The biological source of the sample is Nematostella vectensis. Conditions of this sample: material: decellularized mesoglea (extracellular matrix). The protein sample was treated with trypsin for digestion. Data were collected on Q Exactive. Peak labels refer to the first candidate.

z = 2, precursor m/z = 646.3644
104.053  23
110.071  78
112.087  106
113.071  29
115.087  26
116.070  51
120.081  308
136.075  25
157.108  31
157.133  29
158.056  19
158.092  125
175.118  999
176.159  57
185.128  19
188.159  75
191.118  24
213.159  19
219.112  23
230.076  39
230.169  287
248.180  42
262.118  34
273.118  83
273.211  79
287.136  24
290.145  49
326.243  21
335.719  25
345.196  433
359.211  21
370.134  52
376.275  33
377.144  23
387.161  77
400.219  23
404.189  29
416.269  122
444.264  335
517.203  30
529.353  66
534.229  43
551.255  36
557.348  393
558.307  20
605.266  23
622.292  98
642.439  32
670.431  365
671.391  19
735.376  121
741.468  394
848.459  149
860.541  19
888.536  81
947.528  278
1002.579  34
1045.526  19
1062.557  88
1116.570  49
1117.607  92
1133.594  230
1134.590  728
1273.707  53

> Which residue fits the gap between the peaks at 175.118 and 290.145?
The distance between the peaks is 115.027, which fits the residue mass of aspartate (D), 115.027.

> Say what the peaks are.
175.118 y1, 290.145 y2, 404.189 y3, 551.255 y4, 622.292 y5, 735.376 y6, 848.459 y7, 947.528 y8, 345.196 b1, 444.264 b2, 557.348 b3, 670.431 b4, 741.468 b5, 888.536 b6, 1002.579 b7, 1117.607 b8, 157.108 y1-18, 158.092 y1-17, 273.118 y2-17, 387.161 y3-17, 534.229 y4-17, 605.266 y5-17, 416.269 a2, 529.353 a3, 642.439 a4, 860.541 a6, 157.133 int. LA-28, 185.128 int. LA, 191.118 int. AF-28, 213.159 int. VI, 219.112 int. AF, 230.076 int. ND, 262.118 int. FN, 326.243 int. VIL, 377.144 int. FND, 112.087 immonium R-17, 120.081 immonium F, 230.169 cleaved tag

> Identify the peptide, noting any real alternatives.
[+229.1629]-DVILAFNDR (confidence 99%)